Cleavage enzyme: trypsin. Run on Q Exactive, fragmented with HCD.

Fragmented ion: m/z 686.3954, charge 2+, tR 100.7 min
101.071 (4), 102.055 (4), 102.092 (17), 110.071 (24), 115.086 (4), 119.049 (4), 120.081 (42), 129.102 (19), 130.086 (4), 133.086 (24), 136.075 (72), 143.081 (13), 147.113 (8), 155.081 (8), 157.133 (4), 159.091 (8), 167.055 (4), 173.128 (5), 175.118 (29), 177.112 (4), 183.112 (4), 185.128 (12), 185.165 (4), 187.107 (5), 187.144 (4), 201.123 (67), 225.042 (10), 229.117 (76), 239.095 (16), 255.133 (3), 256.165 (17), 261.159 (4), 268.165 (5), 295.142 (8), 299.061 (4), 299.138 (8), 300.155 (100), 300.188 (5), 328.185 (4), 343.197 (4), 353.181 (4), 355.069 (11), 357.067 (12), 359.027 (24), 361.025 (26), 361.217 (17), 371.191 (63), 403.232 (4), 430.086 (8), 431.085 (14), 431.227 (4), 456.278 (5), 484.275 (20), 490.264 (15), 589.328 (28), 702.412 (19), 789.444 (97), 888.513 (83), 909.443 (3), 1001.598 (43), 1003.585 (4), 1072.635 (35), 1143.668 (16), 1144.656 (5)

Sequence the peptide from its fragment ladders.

For the precursor at m/z 686.3954 in charge state 2+, the neutral mass is 1370.776 Da.

y fragments, read from the C-terminus, starting with one water and one proton (19.018):
y1 175.118: +156.100 = R
y? 361.217: +186.099 = a gap that fits W, or S + V (order open)
y? 490.264: +129.047 = E
y? 589.328: +99.064 = V
y? 702.412: +113.084 = L/I
y? 789.444: +87.032 = S
y? 888.513: +99.069 = V
y? 1001.598: +113.085 = L/I
y? 1072.635: +71.037 = A
y? 1143.668: +71.033 = A
Whole peptide (MH+) minus the last y ion: 228.12 = a gap that fits D + L/I, or E + V (order open)

b series read N-terminus first; origin at a proton (1.007):
b2 229.117: +228.110 = a gap that fits D + L/I, or E + V, or M + P (order open)
b3 300.155: +71.038 = A
b4 371.191: +71.036 = A
b5 484.275: +113.084 = L/I

These steps get as far as <gap 228.110>AALVSLVE<gap 186.099>R, leaving the gaps open. Mass does not tell L from I, so L stands for either.

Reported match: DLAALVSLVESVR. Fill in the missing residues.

DL weighs 228.111, for the gap of 228.110.
SV weighs 186.100, for the gap of 186.099.
The whole peptide comes to 1370.777 Da, against 1370.776 measured.

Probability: 0.99
Annotation: 102.055 imm(E); 115.086 internal AA-CO; 143.081 internal AA; 157.133 internal LA-CO; 175.118 y1; 185.128 internal LA; 187.107 internal VS; 201.123 a2; 229.117 b2; 256.165 internal LAA; 300.155 b3; 343.197 y6-NH3²⁺; 353.181 b4-H2O; 361.217 y3; 371.191 b4; 456.278 a5; 484.275 b5; 490.264 y4; 589.328 y5; 702.412 y6; 789.444 y7; 888.513 y8; 1001.598 y9; 1072.635 y10; 1143.668 y11